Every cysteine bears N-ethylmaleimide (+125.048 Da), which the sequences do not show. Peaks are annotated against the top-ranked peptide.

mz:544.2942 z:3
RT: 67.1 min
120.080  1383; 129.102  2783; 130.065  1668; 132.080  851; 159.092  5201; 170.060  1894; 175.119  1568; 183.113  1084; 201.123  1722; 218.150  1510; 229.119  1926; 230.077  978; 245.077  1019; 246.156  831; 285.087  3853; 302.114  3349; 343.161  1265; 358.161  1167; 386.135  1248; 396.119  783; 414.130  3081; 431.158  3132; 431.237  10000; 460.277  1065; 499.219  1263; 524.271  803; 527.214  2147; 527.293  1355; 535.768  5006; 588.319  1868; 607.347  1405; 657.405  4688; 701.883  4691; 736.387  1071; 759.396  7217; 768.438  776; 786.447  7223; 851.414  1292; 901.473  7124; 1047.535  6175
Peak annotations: 218.15: y2; 460.28: y4; 607.35: y5; 736.39: y6; 851.41: y7; 1047.54: y9; 524.27: y9++; 588.32: y10++; 701.88: y12++; 759.40: y13++; 229.12: b2; 343.16: b3; 129.10: y1-H2O; 201.12: a2; 120.08: imm. F
Interpretation: LN[+0.9840]NLKPVDEFLEAK - very high
Modifications: deamidation on N2
Error: -0.4 ppm
Share of listed intensity explained: 34%
Backbone bonds with an ion: 10 of 13
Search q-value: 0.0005
Neutral mass: 1629.861 Da

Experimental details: Species listed for the study: Yarrowia lipolytica and Rhodotorula toruloides. The sample: strain: IFO0880; material: cells; method: label-free data-dependent acquisition, Orbitrap Fusion Lumos. Proteins were proteolysed with trypsin. Method used for fragmentation: HCD.